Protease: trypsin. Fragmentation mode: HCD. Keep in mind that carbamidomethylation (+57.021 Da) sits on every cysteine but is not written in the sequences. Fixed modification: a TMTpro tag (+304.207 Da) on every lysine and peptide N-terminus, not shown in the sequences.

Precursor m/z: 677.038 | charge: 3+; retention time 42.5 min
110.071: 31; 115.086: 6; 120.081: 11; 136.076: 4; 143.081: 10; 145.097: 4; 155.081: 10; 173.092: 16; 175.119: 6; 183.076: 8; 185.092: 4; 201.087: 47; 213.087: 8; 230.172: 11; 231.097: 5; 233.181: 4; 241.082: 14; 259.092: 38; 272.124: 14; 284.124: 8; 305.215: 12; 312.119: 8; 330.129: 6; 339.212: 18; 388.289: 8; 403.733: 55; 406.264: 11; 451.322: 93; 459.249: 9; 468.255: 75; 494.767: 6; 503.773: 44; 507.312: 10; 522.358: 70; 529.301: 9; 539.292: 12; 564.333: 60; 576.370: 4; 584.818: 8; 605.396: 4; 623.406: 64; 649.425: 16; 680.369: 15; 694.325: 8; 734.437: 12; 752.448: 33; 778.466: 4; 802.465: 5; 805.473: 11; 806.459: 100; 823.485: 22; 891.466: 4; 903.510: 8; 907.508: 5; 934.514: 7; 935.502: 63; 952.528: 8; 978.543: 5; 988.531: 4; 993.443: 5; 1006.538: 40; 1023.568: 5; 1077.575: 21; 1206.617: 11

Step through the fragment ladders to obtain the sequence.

Neutral mass 2028.092 Da (precursor m/z 677.038, 3+).

y ions in order from the C-terminus, measured from water plus a proton (19.018):
y1 451.322: +432.304 = K(+304.21)
y2 522.358: +71.036 = A
y3 623.406: +101.048 = T
y4 752.448: +129.042 = E
y5 823.485: +71.037 = A
y6 952.528: +129.043 = E
y7 1023.568: +71.040 = A
How far from the last y ion to MH+? 1005.53 = a gap that this step does not resolve

b ions in order from the N-terminus, measured from a proton (1.007):
b1 406.264: +405.257 = T with the terminal +304.21
b2 507.312: +101.048 = T
b3 564.333: +57.021 = G
b5 806.459: +242.126 = a mass that would fit E + L/I
b6 935.502: +129.043 = E
b7 1006.538: +71.036 = A
b8 1077.575: +71.037 = A
b9 1206.617: +129.042 = E

The steps fix TTG[242.126 Da]EAAEAETAK, where a mass stands for residues that they leave open.

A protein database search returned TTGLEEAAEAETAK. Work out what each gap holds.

- LE: calculated 242.127, observed 242.126
Peptide mass: 2028.087 Da (calculated).

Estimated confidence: 0.99
Assignments:
115.086  internal-AA-CO
143.081  internal-AA
145.097  internal-TA-CO
155.081  internal-TA-H2O
173.092  internal-TA
183.076  internal-EA-H2O
201.087  internal-EA
213.087  internal-ET-H2O
231.097  internal-ET
241.082  internal-EE-H2O
259.092  internal-EE
272.124  internal-EAA
305.215  whole tag
312.119  internal-EEA-H2O
330.129  internal-EEA
403.733  y5-NH3++
406.264  b1+
451.322  y1+
468.255  y6-NH3++
503.773  y7-NH3++
507.312  b2+
522.358  y2+
539.292  y8-NH3++
564.333  b3+
605.396  y3-H2O+
623.406  y3+
734.437  y4-H2O+
752.448  y4+
778.466  a5+
805.473  y5-H2O+
806.459  b5+
823.485  y5+
907.508  a6+
934.514  y6-H2O+
935.502  b6+
952.528  y6+
978.543  a7+
988.531  b7-H2O+
1006.538  b7+
1023.568  y7+
1077.575  b8+
1206.617  b9+